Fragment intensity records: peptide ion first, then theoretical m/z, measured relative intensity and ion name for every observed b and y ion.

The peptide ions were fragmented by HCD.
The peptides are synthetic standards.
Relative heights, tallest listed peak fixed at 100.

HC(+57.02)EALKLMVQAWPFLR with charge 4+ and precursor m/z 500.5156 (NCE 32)
(175.119,6)(y1) (266.666,17)(y4++)
(288.203,4)(y2) (298.097,4)(b2)
(426.723,3)(b7++) (427.139,2)(b3)
(435.271,8)(y3) (489.913,2)(b12+++)
(492.244,6)(b8++) (498.177,4)(b4)
(532.324,100)(y4) (541.778,6)(b9++)
(605.807,6)(b10++) (611.261,15)(b5)
(641.326,10)(b11++) (718.404,7)(y5)
(739.356,3)(b6) (789.441,5)(y6)
(852.440,2)(b7)

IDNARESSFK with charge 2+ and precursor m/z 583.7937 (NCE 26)
(147.113,21)(y1) (229.118,5)(b2)
(294.181,11)(y2) (343.161,1)(b3)
(381.213,4)(y3) (468.245,9)(y4)
(469.738,100)(y8++) (527.252,17)(y9++)
(570.299,2)(b5) (597.288,3)(y5)
(699.342,9)(b6) (753.389,3)(y6)
(786.374,4)(b7) (824.426,2)(y7)
(873.406,16)(b8) (938.469,7)(y8)
(1020.474,33)(b9) (1053.496,6)(y9)

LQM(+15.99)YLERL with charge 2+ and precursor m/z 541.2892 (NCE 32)
(132.102,11)(y1) (242.150,46)(b2)
(288.203,13)(y2) (389.185,8)(b3)
(417.246,23)(y3) (475.742,38)(b7++)
(484.747,9)(y7++) (530.330,30)(y4)
(693.393,67)(y5) (840.428,100)(y6)
(950.476,3)(b7) (968.487,10)(y7)

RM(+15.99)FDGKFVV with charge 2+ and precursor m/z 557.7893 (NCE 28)
(118.086,8)(y1) (217.155,30)(y2)
(304.144,3)(b2) (364.223,5)(y3)
(376.181,11)(b6++) (449.716,86)(b7++)
(451.212,4)(b3) (499.250,100)(b8++)
(566.239,23)(b4) (623.261,15)(b5)
(751.356,61)(b6) (898.424,39)(b7)

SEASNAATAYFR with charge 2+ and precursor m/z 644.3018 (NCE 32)
(175.119,26)(y1) (217.082,89)(b2)
(288.119,26)(b3) (322.187,13)(y2)
(375.151,7)(b4) (485.251,21)(y3)
(556.288,31)(y4) (560.231,7)(b6)
(657.336,71)(y5) (728.373,100)(y6)
(799.410,56)(y7) (913.453,54)(y8)
(1000.485,57)(y9) (1071.522,59)(y10)

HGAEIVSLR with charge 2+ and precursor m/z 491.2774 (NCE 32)
(175.119,20)(y1) (195.088,34)(b2)
(266.125,7)(b3) (288.203,2)(y2)
(304.164,3)(b6++) (375.235,4)(y3)
(395.167,8)(b4) (474.303,8)(y4)
(508.251,6)(b5) (587.388,14)(y5)
(607.320,5)(b6) (694.352,3)(b7)
(716.430,17)(y6) (787.467,34)(y7)
(844.489,100)(y8)